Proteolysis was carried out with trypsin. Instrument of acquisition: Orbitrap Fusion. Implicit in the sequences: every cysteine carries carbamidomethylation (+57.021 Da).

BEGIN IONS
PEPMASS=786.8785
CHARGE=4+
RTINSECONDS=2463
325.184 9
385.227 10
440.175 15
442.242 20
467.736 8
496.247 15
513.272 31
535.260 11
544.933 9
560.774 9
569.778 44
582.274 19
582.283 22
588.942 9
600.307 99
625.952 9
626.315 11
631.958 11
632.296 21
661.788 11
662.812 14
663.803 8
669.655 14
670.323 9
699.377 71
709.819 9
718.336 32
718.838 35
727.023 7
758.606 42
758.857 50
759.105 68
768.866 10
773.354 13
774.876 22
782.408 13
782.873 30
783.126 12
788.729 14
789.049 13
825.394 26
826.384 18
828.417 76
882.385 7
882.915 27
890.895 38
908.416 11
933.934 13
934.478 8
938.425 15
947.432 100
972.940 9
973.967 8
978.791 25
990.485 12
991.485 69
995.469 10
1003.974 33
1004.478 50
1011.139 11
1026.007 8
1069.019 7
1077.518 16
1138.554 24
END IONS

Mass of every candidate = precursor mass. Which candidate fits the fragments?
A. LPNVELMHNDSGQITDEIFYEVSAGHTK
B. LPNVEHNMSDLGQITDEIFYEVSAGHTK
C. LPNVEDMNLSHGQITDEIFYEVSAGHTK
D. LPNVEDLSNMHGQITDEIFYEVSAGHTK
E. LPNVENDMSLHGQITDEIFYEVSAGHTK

LPNVELMHNDSGQITDEIFYEVSAGHTK, option A.

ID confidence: confident, 99%
Assignments: [(442.24, "y4"), (513.27, "y5"), (600.31, "y6"), (699.38, "y7"), (828.42, "y8"), (991.49, "y9"), (496.25, "y9++"), (1138.55, "y10"), (569.78, "y10++"), (626.32, "y11++"), (978.79, "y26+++"), (1011.14, "y27+++"), (758.61, "y27++++"), (325.18, "b3"), (934.48, "b8"), (467.74, "b8++"), (582.28, "b10++"), (718.34, "b13++"), (774.88, "b14++"), (825.39, "b15++"), (882.92, "b16++"), (947.43, "b17++"), (1003.97, "b18++"), (1077.52, "b19++"), (560.77, "y10-H2O++"), (709.82, "b13-NH3++"), (938.43, "b17-H2O++"), (995.47, "b18-NH3++"), (718.84, "b13++ isotope"), (758.86, "y27++++ isotope"), (759.11, "y27++++ 2nd isotope"), (1004.48, "b18++ isotope")]